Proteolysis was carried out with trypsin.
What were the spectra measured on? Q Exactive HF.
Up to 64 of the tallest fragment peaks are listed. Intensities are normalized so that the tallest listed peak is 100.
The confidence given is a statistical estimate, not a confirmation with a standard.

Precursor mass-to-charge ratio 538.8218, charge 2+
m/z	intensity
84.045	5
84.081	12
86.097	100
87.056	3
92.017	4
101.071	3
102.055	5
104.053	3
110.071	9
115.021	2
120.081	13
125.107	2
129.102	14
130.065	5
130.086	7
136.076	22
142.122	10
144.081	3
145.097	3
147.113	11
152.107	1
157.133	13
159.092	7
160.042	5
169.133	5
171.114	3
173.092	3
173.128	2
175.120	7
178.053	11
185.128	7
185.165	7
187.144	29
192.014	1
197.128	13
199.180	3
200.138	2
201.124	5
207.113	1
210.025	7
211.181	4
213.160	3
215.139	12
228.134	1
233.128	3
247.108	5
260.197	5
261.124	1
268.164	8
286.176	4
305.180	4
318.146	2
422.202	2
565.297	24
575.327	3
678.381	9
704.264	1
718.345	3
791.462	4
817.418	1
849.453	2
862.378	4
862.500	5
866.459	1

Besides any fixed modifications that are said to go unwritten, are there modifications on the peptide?
No, nothing to report.

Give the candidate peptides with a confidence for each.
#1 ITAILPYGTK (confidence 99%)

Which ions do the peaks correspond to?
147.11 (y1) | 305.18 (y3) | 565.30 (y5) | 678.38 (y6) | 791.46 (y7) | 862.50 (y8) | 215.14 (b2) | 286.18 (b3) | 129.10 (y1-18) | 130.09 (y1-17) | 197.13 (b2-18) | 268.16 (b3-18) | 187.14 (a2) | 145.10 (internal TA-28) | 157.13 (internal AI-28) | 173.09 (internal TA) | 185.13 (internal AI) | 233.13 (internal PY-28) | 261.12 (internal PY) | 318.15 (internal PYG) | 84.08 (Imm-K-17) | 86.10 (Imm-L/I) | 136.08 (Imm-Y)

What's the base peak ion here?
The peak at m/z 86.097 is the ion Imm-L/I, which here means the immonium ion of leucine or isoleucine.

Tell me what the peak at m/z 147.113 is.
Identity of m/z 147.113: y1 - the last residue (K), charge 1+.

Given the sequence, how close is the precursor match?
m/z (calc) = 538.8211; error = +1.2 ppm.